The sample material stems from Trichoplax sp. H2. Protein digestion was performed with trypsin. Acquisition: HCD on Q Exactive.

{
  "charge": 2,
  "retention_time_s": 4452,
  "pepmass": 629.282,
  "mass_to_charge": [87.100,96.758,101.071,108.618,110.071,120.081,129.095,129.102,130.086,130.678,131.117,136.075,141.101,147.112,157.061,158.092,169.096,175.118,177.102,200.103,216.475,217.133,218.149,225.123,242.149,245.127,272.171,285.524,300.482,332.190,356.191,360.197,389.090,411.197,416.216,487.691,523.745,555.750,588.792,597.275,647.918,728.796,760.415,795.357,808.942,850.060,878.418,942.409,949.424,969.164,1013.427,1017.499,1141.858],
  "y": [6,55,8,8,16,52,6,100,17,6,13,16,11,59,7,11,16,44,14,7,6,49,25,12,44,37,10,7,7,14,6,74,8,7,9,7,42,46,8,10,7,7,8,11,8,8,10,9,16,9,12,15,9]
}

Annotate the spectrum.
147.112 y1 +K
218.149 y2 +A
332.190 y3 +N
795.357 y7
942.409 y8 +M(ox)
1013.427 y9 +A
555.750 y10++ +P
245.127 b2 +FP
129.102 y1-H2O
130.086 y1-NH3
523.745 y10-CH4SO++
217.133 a2
120.081 Imm-F
136.075 Imm-Y

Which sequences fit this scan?
FPAM(ox)NDAYNAK, 99%

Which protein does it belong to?
Purine nucleoside phosphorylase (TRIADDRAFT_55525, B3RV48, Trichoplax adhaerens), residues 162 to 172.

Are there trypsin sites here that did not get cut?
Missed cleavages: none.

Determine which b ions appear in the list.
b2.

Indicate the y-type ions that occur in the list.
y1, y2, y3, y7, y8, y9 and y10.